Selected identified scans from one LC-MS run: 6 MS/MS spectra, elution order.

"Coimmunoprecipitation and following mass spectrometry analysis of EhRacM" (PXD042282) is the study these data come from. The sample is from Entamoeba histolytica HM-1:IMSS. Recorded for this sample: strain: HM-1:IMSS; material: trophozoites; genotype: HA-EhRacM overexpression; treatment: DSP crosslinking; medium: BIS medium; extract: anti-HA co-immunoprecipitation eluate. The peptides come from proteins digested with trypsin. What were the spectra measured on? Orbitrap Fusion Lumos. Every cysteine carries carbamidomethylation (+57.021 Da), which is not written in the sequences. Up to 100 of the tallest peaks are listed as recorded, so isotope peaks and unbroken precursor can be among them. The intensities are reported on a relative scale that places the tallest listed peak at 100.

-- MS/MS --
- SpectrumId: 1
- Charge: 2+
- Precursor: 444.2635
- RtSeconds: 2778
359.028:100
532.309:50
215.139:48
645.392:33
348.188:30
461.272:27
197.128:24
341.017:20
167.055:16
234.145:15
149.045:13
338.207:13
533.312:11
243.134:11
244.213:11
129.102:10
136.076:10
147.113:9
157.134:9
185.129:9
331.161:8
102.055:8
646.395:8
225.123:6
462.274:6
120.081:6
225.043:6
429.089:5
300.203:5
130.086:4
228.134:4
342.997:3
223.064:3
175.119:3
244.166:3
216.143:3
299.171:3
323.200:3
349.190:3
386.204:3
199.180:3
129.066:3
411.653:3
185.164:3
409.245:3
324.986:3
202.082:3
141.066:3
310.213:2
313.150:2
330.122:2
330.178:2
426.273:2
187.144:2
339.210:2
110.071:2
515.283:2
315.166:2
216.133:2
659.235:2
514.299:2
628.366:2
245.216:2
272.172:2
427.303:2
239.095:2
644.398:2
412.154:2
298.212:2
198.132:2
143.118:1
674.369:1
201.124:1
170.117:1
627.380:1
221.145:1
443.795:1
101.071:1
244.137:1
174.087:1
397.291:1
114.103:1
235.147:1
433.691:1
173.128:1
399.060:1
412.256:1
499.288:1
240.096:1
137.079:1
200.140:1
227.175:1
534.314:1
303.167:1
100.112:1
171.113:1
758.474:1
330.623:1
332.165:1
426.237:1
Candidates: {"ELLAINSK": "99%"}
Peaks accounted for: y1+ 147.113, y2+ 234.145, y3+ 348.188, y4+ 461.272, y5+ 532.309, y6+ 645.392, y6++ 323.200, y7+ 758.474, b2+ 243.134, y1-H2O+ 129.102, y1-NH3+ 130.086, y2-H2O+ 216.133, y3-H2O+ 330.178, y3-NH3+ 331.161, y5-H2O+ 514.299, y5-NH3+ 515.283, y6-H2O+ 627.380, y6-NH3+ 628.366, b2-H2O+ 225.123, b3-H2O+ 338.207, b4-H2O+ 409.245, a1+ 102.055, a2+ 215.139, internal LA-CO 157.134, internal NS-CO 174.087, internal LA 185.129, internal LL-CO 199.180, internal IN-CO 200.140, internal NS 202.082, internal LL 227.175, internal IN 228.134, internal LLA 298.212, internal AIN 299.171, internal INS 315.166, internal AINS 386.204, internal LAIN 412.256, a2+ isotope 216.143, y2+ isotope 235.147, b2+ isotope 244.137, y3-NH3+ isotope 332.165, b3-H2O+ isotope 339.210, y3+ isotope 349.190, y4+ isotope 462.274, y5+ isotope 533.312, y5+ 2nd isotope 534.314, y6+ isotope 646.395

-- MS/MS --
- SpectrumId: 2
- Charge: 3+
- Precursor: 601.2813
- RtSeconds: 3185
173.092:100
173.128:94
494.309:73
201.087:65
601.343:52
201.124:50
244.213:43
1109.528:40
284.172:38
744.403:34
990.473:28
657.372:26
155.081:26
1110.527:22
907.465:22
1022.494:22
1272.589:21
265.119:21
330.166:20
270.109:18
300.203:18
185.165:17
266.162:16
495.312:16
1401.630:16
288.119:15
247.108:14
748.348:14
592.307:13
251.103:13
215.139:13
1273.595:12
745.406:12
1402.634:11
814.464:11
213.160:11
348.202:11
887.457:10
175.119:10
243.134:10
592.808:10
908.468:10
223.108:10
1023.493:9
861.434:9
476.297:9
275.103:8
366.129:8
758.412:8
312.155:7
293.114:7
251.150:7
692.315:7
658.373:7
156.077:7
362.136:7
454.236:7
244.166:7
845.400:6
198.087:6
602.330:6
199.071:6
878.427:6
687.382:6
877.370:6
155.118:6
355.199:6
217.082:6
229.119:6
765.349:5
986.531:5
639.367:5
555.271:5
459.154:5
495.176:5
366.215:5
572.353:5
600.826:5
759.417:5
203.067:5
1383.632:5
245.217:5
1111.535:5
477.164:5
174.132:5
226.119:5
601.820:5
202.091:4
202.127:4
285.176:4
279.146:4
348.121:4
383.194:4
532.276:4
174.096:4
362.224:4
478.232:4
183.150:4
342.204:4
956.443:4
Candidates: {"AESIEYSDYSYPIHK": "99%"}
Protein's organism: Entamoeba histolytica
Peaks accounted for: y2+ 284.172, y4+ 494.309, y5+ 657.372, y6+ 744.403, y7+ 907.465, y7++ 454.236, y8+ 1022.494, y9+ 1109.528, y9++ 555.271, y10+ 1272.589, y11+ 1401.630, b2+ 201.087, b3+ 288.119, y2-H2O+ 266.162, y4-H2O+ 476.297, y11-H2O+ 1383.632, y11-H2O++ 692.315, b3-H2O+ 270.109, b4-H2O+ 383.194, a2+ 173.092, internal SI-CO 173.128, internal ES-H2O 199.071, internal SI 201.124, internal SD 203.067, internal IE-CO 215.139, internal ES 217.082, internal YS-CO 223.108, internal IE 243.134, internal YS 251.103, internal IH 251.150, internal EY-CO 265.119, internal EY-H2O 275.103, internal EY 293.114, internal ESI-H2O 312.155, internal ESI 330.166, internal YSD-H2O 348.121, internal PIH 348.202, internal YSD 366.129, internal EYSD 495.176, a2+ isotope 174.096, internal SI-CO isotope 174.132, b2+ isotope 202.091, internal SI isotope 202.127, y2+ isotope 285.176, y4+ isotope 495.312, y5+ isotope 658.373, y6+ isotope 745.406, y7+ isotope 908.468, y8+ isotope 1023.493, y9+ isotope 1110.527, y9+ 2nd isotope 1111.535, y10+ isotope 1273.595, y11+ isotope 1402.634

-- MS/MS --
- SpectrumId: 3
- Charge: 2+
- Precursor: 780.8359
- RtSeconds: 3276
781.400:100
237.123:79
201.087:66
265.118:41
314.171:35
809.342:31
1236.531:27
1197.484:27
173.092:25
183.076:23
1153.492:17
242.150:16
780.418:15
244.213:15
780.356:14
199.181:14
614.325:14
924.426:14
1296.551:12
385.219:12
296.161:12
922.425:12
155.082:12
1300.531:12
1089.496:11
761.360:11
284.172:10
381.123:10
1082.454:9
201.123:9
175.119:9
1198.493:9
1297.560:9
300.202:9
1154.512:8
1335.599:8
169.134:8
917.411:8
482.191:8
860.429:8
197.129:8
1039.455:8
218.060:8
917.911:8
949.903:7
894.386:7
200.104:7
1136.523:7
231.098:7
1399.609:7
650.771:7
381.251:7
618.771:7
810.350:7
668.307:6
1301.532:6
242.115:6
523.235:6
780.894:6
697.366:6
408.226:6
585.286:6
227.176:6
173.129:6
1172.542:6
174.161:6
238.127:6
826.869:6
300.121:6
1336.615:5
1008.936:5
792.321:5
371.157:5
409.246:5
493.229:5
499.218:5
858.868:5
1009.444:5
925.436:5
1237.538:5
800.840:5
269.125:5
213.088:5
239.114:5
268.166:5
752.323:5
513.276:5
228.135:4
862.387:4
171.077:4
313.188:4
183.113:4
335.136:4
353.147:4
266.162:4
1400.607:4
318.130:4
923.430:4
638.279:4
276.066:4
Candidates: {"TYVDCLGNDDNFK": "99%"}
Peaks accounted for: y3+ 408.226, y5+ 638.279, y8+ 922.425, y9+ 1082.454, y10+ 1197.484, y11+ 1296.551, b2+ 265.118, b6+ 752.323, b7+ 809.342, y7-NH3+ 792.321, a2+ 237.123, a2+ isotope 238.127, b7+ isotope 810.350, y8+ isotope 923.430, y10+ isotope 1198.493, y11+ isotope 1297.560
Further peaks fit a co-eluting peptide: EALIQASTEVM(+15.99)NDYM(+15.99)TQTHK [z=3] - b2+ 201.087, y2+ 284.172, b3+ 314.171, y3+ 385.219, y4+ 513.276, y5+ 614.325, y6+ 761.360, y7+ 924.426, y8+ 1039.455, y9+ 1153.492, y10+ 1300.531

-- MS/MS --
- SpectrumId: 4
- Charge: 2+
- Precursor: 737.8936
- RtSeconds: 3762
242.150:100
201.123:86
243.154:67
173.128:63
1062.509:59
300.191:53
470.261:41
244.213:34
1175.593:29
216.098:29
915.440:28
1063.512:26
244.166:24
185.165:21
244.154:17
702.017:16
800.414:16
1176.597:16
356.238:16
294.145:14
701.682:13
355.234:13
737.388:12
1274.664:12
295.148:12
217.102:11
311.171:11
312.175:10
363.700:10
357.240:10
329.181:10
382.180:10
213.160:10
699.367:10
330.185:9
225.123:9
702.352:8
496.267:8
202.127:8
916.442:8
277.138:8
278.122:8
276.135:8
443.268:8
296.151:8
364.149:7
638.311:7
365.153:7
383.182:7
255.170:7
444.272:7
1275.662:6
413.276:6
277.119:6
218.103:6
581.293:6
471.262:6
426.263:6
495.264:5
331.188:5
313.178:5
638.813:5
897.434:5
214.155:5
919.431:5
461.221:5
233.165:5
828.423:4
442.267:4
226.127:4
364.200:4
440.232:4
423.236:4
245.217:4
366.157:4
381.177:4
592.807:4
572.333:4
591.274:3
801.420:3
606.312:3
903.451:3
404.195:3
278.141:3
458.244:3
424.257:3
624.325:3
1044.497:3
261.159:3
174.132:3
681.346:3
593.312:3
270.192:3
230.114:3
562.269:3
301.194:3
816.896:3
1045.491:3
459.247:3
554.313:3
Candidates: {"SIVIFDTTQPEPK": "99%"}
Protein's organism: Entamoeba histolytica
Peaks accounted for: y2+ 244.166, y4+ 470.261, y6+ 699.367, y7+ 800.414, y8+ 915.440, y9+ 1062.509, y10+ 1175.593, y11+ 1274.664, b2+ 201.123, b3+ 300.191, b4+ 413.276, y5-NH3+ 581.293, y8-H2O+ 897.434, y9-H2O+ 1044.497, a2+ 173.128, internal IV-CO 185.165, internal IV 213.160, internal TQ 230.114, internal IF-CO 233.165, internal IF 261.159, internal FDT 364.149, a2+ isotope 174.132, b2+ isotope 202.127, b3+ isotope 301.194, y4+ isotope 471.262, y7+ isotope 801.420, y8+ isotope 916.442, y9-H2O+ isotope 1045.491, y9+ isotope 1063.512, y10+ isotope 1176.597, y11+ isotope 1275.662

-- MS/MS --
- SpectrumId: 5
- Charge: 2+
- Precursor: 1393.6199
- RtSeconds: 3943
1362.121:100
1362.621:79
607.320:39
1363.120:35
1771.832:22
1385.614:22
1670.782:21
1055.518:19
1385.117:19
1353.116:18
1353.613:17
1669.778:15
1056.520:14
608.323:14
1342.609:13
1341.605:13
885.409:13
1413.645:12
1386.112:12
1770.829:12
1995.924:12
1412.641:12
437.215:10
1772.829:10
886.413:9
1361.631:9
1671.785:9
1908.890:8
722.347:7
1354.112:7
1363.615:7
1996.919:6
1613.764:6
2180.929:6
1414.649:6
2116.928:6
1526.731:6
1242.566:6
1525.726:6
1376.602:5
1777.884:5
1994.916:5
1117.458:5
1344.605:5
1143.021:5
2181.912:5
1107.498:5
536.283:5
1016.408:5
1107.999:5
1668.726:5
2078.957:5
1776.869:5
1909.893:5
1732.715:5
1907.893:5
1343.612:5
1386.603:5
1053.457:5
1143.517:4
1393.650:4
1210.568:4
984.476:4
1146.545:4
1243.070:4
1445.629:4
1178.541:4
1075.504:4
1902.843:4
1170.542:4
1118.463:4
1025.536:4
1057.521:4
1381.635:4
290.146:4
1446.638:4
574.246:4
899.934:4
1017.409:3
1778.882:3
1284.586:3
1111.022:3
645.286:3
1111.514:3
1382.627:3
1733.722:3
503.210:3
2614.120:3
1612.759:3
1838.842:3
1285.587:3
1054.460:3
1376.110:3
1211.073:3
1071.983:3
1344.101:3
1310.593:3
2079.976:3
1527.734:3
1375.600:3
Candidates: {"SSEGAAAAM(+15.99)SHTGSLAGNDAVYDAVFDR": "99%"}
Protein's organism: Entamoeba histolytica
Peaks accounted for: y2+ 290.146, y3+ 437.215, y4+ 536.283, y5+ 607.320, y6+ 722.347, y7+ 885.409, y8+ 984.476, y9+ 1055.518, y10+ 1170.542, y11+ 1284.586, y12+ 1341.605, y13+ 1412.641, y14+ 1525.726, y15+ 1612.759, y16+ 1669.778, y17+ 1770.829, y18+ 1907.893, y19+ 1994.916, b6+ 503.210, b7+ 574.246, b8+ 645.286, b11+ 1016.408, b12+ 1117.458, b16+ 1445.629, b12-CH4SO+ 1053.457, b15-CH4SO+ 1310.593, b16-CH4SO+ 1381.635, precursor-NH3++ 1385.117, y5+ isotope 608.323, y7+ isotope 886.413, b11+ isotope 1017.409, b12-CH4SO+ isotope 1054.460, y9+ isotope 1056.520, y9+ 2nd isotope 1057.521, b12+ isotope 1118.463, y11+ isotope 1285.587, y12+ isotope 1342.609, y12+ 2nd isotope 1343.612, y12+ 3rd isotope 1344.605, b16-CH4SO+ isotope 1382.627, precursor-NH3++ isotope 1385.614, precursor-NH3++ 2nd isotope 1386.112, precursor-NH3++ 3rd isotope 1386.603, y13+ isotope 1413.645, y13+ 2nd isotope 1414.649, b16+ isotope 1446.638, y14+ isotope 1526.731, y14+ 2nd isotope 1527.734, y16+ isotope 1670.782, y16+ 2nd isotope 1671.785, y17+ isotope 1771.832, y17+ 2nd isotope 1772.829, y18+ isotope 1908.890, y18+ 2nd isotope 1909.893, y19+ isotope 1995.924, y19+ 2nd isotope 1996.919

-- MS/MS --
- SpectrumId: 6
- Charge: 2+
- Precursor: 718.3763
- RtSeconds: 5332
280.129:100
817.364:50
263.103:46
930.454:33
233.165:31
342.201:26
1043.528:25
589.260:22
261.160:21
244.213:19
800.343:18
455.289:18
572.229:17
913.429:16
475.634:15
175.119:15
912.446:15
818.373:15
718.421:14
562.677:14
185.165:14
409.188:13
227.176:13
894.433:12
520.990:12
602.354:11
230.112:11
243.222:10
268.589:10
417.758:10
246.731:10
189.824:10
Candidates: {"SSTQNALDILLFN": "90%"}
Protein's organism: Entamoeba histolytica
Peaks accounted for: y2+ 280.129, b6+ 589.260, b8+ 817.364, b9+ 930.454, b10+ 1043.528, y2-NH3+ 263.103, y5-NH3+ 602.354, b6-NH3+ 572.229, b8-NH3+ 800.343, b9-H2O+ 912.446, b9-NH3+ 913.429, internal IL 227.176, internal TQ 230.112, internal LF-CO 233.165, internal LF 261.160, internal LDI 342.201, internal LDIL 455.289, b8+ isotope 818.373